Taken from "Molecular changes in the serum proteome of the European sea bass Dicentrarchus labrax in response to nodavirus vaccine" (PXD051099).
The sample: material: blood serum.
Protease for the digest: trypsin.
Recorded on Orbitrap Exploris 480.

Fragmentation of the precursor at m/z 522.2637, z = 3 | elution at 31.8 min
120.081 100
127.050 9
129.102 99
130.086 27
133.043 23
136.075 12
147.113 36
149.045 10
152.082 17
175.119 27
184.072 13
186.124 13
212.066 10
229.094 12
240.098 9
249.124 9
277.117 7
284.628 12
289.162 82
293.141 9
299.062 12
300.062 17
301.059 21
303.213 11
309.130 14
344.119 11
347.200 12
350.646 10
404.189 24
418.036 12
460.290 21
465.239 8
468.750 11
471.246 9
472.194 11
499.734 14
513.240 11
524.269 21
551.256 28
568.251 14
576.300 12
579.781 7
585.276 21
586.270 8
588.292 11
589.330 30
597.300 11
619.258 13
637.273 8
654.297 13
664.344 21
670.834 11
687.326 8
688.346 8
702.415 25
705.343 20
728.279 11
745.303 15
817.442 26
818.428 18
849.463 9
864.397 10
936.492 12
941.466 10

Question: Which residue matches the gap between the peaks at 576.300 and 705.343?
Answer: The two peaks differ by 129.043; this matches glutamate (E), residue mass 129.043.

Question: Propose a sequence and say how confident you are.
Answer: GNHYFKLEDNSLK (confidence 0.99)

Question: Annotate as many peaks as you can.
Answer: F immonium at 120.081; y1-H2O at 129.102; y1-NH3 at 130.086; Y immonium at 136.075; y1 at 147.113; b3 at 309.130; y11³⁺ at 465.239; b4 at 472.194; y5 at 576.300; b5 at 619.258; y6-H2O at 687.326; y11-H2O²⁺ at 688.346; y6 at 705.343; y7 at 818.428